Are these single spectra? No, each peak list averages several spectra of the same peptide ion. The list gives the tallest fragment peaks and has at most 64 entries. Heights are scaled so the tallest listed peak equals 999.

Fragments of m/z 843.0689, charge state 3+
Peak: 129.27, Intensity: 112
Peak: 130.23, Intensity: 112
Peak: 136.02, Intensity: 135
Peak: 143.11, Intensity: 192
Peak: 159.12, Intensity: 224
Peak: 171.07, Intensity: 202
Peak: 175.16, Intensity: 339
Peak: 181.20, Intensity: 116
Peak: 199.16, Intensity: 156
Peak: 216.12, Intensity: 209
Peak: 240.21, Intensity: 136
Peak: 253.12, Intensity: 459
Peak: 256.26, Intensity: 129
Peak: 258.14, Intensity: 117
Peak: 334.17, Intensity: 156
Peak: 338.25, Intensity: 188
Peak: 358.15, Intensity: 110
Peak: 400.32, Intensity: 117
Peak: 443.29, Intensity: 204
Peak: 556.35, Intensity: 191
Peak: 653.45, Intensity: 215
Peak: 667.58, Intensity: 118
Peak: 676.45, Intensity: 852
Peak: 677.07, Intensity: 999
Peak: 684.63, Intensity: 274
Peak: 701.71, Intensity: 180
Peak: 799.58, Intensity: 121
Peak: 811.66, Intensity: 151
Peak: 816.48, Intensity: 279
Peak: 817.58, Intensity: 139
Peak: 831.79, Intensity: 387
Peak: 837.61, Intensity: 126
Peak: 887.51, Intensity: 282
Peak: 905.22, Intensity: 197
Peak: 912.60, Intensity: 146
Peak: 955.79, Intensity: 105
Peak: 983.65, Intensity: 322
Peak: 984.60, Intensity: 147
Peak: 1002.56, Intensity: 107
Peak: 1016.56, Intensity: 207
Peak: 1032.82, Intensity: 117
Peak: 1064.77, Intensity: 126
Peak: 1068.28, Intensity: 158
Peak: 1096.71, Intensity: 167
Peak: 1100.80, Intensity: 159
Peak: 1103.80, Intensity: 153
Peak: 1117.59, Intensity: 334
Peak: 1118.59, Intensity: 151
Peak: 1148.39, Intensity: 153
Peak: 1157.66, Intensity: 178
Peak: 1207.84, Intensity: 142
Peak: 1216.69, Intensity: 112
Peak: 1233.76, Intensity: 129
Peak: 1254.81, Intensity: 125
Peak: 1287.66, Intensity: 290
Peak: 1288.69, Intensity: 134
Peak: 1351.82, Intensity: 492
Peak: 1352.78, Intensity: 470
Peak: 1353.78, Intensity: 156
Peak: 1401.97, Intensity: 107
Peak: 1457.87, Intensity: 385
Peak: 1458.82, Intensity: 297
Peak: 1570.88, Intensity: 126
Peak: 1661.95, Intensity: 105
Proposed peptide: LGSAAADM[Oxidation]SHIGLGITEAYWEYR [99%]
Elemental formula: C112H167N29O36S
Backbone bonds with an ion: 14 of 22
Fragment ions: y1 175.16, y2 338.25, y4 653.45, y5 816.48, y6 887.51, y7 1016.56, y8 1117.59, y10 1287.66, y12 1457.87, y13 1570.88, y18++ 1064.77, y22++ 1207.84, b2 171.07, b3 258.14, b5 400.32, b3-H2O 240.21, a2 143.11, imm. Y 136.02, imm. W 159.12, y5 iso1 817.58, y8 iso1 1118.59, y10 iso1 1288.69, y12 iso1 1458.82

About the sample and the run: Sample origin: Zea mays. Fragmentation method: HCD. MS2 resolution: low (0.5 m/z tolerance).